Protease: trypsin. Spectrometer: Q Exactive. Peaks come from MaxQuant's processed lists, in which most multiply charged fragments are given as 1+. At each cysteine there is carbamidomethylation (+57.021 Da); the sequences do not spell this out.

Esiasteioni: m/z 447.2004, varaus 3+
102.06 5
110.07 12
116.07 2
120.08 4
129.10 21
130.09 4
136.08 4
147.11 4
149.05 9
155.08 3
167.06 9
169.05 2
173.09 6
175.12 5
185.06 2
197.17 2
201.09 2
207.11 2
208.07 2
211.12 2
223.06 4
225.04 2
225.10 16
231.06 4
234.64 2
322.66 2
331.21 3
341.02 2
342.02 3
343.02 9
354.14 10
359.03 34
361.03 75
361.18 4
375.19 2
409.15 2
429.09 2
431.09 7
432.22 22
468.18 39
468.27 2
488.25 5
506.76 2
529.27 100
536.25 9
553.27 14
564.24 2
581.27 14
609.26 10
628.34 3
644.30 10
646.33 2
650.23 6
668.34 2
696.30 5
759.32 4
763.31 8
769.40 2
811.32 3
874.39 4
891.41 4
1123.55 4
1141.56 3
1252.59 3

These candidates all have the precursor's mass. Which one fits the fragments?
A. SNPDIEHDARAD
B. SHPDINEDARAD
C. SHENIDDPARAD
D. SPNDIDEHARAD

Selected: C, SHENIDDPARAD.

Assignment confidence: confident, 99%
Fragment annotation:
102.06  immonium E
110.07  immonium H
225.10  b2
231.06  int DD
322.66  y6 2+
354.14  b3
361.18  y3
432.22  y4
468.18  b4
529.27  y5
553.27  a5
564.24  b5-NH3
581.27  b5
644.30  y6
696.30  b6
759.32  y7
811.32  b7